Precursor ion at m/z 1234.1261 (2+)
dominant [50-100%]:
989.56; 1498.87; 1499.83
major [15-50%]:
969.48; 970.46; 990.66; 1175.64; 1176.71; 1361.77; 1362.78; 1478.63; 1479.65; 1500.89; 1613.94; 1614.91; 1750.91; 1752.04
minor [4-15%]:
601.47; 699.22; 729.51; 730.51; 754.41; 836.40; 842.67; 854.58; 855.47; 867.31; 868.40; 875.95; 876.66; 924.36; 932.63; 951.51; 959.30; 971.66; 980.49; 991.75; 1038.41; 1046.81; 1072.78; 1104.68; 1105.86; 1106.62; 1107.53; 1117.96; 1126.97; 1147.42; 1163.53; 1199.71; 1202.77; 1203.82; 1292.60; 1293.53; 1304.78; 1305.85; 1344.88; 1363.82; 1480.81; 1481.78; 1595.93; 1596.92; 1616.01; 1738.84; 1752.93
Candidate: TNC[Carbamidomethyl]DLLHDHGEADFLKSILIR
P(correct): 0.99
Runners-up: none in contention
Formula: C107H171N31O34S; Theoretical neutral mass: 2466.2325 Da; Intensity explained: 64%; Backbone bonds with an ion: 13 of 20; Protein's organism: Gallus gallus; Neutral mass: 2466.238 Da
Assigned peaks:
601.47  y5
699.22  b6-H2O
729.51  y6
730.51  y6 13C
836.40  b7-H2O
842.67  y7
854.58  b7
855.47  b7 13C
875.95  y15++
932.63  y16++
951.51  b8-H2O
969.48  b8
970.46  b8 13C
1046.81  y18++
1104.68  y9
1106.62  b9
1107.53  b9 13C
1163.53  b10
1175.64  y10
1292.60  b11
1293.53  b11 13C
1304.78  y11
1344.88  y12-NH3
1361.77  y12
1362.78  y12 13C
1478.63  b13
1479.65  b13 13C
1498.87  y13
1499.83  y13 13C
1595.93  y14-H2O
1596.92  y14-NH3
1613.94  y14
1614.91  y14 13C
1738.84  b15
1750.91  y15
1752.04  y15 13C

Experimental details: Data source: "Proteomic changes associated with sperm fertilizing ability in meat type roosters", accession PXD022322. The biological material was derived from Gallus gallus. The sample: material: spermatozoa. The enzyme used for digestion was trypsin. Note that the instrument was LTQ Orbitrap Velos. The fragment scans are low resolution (about ±0.5 m/z).